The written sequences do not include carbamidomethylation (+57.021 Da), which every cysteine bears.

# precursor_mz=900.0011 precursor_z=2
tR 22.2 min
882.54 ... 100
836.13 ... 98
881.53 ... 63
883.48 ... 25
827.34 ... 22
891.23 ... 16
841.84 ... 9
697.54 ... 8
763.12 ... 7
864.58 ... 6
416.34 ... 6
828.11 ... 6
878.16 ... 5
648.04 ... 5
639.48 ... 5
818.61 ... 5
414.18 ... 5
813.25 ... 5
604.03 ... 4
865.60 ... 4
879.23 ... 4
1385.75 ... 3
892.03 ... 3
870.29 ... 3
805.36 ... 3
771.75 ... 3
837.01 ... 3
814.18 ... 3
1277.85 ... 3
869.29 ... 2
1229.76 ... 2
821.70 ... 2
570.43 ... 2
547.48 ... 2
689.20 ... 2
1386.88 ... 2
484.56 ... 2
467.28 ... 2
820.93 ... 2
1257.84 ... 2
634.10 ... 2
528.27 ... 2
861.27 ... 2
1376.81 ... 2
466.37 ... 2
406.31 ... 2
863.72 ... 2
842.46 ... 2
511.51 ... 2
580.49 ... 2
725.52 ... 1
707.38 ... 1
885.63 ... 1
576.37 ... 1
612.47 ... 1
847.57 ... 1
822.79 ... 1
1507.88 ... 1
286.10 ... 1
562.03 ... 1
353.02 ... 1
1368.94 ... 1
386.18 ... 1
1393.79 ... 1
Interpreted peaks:
ion	m/z
b3	414.18
y8(2+)	416.34
b4	570.43
a5	639.48
y6	689.20
b15(2+)	827.34
b7-NH3	864.58
b7-NH3+i	865.60
b7	881.53
p-H2O(2+)	891.23
y12	1229.76
b12-NH3	1277.85
y13	1385.75
y13+i	1386.88
Best match: RQERPITSAALAVMQK
Estimated probability: 0.99
Competing matches: none
Molecular formula: C76H135N25O23S
Calculated monoisotopic mass: 1797.9883 Da
Error: -0.4 ppm
Explained intensity: 29%
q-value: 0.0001
Protein match: Uncharacterized protein (Tb11.01.2340, Q383M2)
Protein positions: 228-243
Organism: Trypanosoma brucei
Observed mass: 1797.988 Da
Order taken from the database: R1-E3, P5-T7, L11-Q15

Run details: The origin of the sample is Trypanosoma brucei brucei TREU927. Reduction (TCEP), alkylation (iodoacetamide), Lys-C and trypsin digestion, Sep-Pak tC18 cleanup; LC-MS/MS on LTQ Orbitrap Elite, 120,000 resolution MS1, ion trap fragmentation. Conditions of this sample: strain: TREU927; material: affinity-purified mitoribosomal small subunit assembly intermediate. Peptides were generated by digestion with trypsin. Recorded on LTQ Orbitrap Elite. Expect fragment mass errors of up to 0.5 m/z.